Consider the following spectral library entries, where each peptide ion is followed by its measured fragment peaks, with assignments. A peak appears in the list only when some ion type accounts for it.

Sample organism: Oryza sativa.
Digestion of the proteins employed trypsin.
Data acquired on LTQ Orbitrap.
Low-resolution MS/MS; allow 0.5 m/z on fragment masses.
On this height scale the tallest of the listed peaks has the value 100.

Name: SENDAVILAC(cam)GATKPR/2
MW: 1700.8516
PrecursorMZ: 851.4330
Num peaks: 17
272.14 10 y2+
500.28 11 b5-NH3+
501.48 16 y4+
544.10 11 y10++
599.22 9 b6-NH3+
616.19 21 b6+
628.97 13 y12++
629.67 22 y6+
712.32 10 b7-NH3+
743.59 27 y14++
789.43 51 y7+
824.20 10 b8-H2O+
973.56 70 y9+
974.55 19 y9+ M+1
1086.55 100 y10+
1087.59 47 y10+ M+1
1185.69 11 y11+
P(correct): 99%

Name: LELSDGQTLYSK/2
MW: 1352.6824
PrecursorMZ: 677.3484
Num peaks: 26
215.16 3 a2+
234.19 10 y2+
243.00 24 b2+
356.27 6 b3+
397.24 31 y3+
510.38 9 y4+
540.29 6 b5-H2O+
547.23 9 y10-H2O++
556.35 37 y10++
558.36 7 b5+
611.55 14 y5+ or y11-H2O++
620.87 5 y11++
668.22 26 p-H2O++
725.28 3 b7-H2O+
739.40 5 y6+
743.28 10 b7+
778.37 4 y7-H2O+
796.45 36 y7+
844.32 9 b8+
911.24 35 y8+
939.22 19 b9-H2O+
957.25 17 b9+
998.29 73 y9+
1102.27 13 b10-H2O+
1111.29 100 y10+
1120.39 14 b10+
P(correct): 99%

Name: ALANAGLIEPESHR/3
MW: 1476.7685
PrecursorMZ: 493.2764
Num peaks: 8
184.89 6 b2+
313.15 2 y5++
469.67 4 y13+++
519.23 9 y9++
554.99 5 y10++
611.89 12 y11++
625.43 3 y5+
647.28 100 y12++
P(correct): 99%